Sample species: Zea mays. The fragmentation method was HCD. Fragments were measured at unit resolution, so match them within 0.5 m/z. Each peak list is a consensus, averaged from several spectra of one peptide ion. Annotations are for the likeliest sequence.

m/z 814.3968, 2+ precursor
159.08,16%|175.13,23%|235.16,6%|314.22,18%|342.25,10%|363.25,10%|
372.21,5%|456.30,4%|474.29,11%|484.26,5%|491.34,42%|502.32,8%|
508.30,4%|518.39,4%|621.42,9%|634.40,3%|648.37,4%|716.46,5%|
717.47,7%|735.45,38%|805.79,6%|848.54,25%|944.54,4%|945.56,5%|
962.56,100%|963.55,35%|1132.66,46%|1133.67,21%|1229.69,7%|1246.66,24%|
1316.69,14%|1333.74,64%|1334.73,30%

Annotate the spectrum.
175.13,y1 +R
363.25,y3 +TS
491.34,y5 +AG
962.56,y9
1132.66,y11 +GL
1246.66,y12 +N
1333.74,y13 +S
474.29,y5-NH3
716.46,y7-H2O
717.47,y7-NH3
944.54,y9-H2O
945.56,y9-NH3
1229.69,y12-NH3
1316.69,y13-NH3
648.37,b6-H2O
159.08,immonium W
963.55,y9 M+1
1133.67,y11 M+1
1334.73,y13 M+1

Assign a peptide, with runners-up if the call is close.
FFSNGLDIGWAGTSR - 99%

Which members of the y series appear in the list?
y1, y3, y5, y9, y11, y12 and y13.